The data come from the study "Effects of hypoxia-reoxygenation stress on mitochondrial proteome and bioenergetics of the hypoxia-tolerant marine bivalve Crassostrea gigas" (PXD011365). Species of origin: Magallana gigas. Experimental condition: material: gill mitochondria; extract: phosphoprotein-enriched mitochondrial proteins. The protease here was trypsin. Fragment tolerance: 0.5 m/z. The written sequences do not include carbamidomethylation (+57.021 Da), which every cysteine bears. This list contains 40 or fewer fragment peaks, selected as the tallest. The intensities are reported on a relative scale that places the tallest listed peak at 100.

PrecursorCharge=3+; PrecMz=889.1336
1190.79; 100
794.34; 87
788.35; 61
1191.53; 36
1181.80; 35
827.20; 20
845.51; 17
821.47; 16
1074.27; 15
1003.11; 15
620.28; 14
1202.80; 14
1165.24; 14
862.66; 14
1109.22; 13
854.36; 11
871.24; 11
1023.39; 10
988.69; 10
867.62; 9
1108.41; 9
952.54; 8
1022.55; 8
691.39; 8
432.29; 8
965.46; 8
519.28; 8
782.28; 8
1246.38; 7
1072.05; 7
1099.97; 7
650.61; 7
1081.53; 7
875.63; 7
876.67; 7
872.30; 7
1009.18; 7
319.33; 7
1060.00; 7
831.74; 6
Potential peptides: {"SVVPGGGAVEAALSIYLENFATSLGSR": "probable"}
Modifications: none
Chemical formula: C118H189N31O39
Monoisotopic mass: 2664.3759 Da
Mass error: +1.2 ppm
Explained intensity: 44%
Backbone bonds with an ion: 11 of 26
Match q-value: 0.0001
Precursor neutral mass: 2664.379 Da
Order taken from the database: S1-V3, P4-A11, A12-L17, N19-F20
Matched peaks:
319.33 y3
432.29 y4
519.28 y5
620.28 y6
691.39 y7
952.54 y9
1081.53 y10
871.24 y16^2+
1190.79 y24^2+
1023.39 b21^2+
1074.27 b22^2+
1202.80 b25^2+
1246.38 b26^2+
821.47 y8-17
862.66 y16-18^2+
1181.80 y24-18^2+
1165.24 b24-18^2+